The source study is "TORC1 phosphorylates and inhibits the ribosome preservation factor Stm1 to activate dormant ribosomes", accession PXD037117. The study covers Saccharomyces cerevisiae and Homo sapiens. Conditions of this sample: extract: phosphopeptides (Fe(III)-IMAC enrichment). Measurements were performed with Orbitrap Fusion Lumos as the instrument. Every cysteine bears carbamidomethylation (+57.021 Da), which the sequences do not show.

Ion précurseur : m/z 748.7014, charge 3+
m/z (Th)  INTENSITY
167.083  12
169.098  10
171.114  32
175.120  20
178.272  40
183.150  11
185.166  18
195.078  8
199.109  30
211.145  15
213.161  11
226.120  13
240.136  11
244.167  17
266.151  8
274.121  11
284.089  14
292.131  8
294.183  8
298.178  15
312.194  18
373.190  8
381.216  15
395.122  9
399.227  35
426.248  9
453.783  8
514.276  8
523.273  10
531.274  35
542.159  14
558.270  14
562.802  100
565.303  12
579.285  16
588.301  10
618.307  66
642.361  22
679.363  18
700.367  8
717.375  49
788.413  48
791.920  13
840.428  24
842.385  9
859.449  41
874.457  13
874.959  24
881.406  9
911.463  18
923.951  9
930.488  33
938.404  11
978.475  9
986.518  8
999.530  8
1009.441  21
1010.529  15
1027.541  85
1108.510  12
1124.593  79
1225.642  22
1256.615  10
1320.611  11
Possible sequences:
  TPLSPS[+79.9663]PMKTPPAAAVSPMQR - 95%
Elemental formula: C94H159N26O31PS2
Explained intensity: 64%
Precursor neutral mass: 2243.082 Da
Fragment assignments: 169.098 PA internal, 171.114 a_2, 175.120 y_1, 183.150 PL-28 internal, 199.109 b_2, 211.145 PL internal, 240.136 PAA internal, 266.151 PPA internal, 294.183 b_3-18, 298.178 PLS internal, 312.194 b_3, 381.216 b_4-18, 399.227 b_4, 514.276 y_10^2+, 531.274 y_4, 562.802 y_11^2+, 565.303 b_6-98, 618.307 y_5, 717.375 y_6, 788.413 y_7, 859.449 y_8, 874.457 y_17-98^2+, 874.959 y_17-98^2+ M+1, 930.488 y_9, 986.518 b_20-98^2+, 1027.541 y_10, 1124.593 y_11, 1225.642 y_12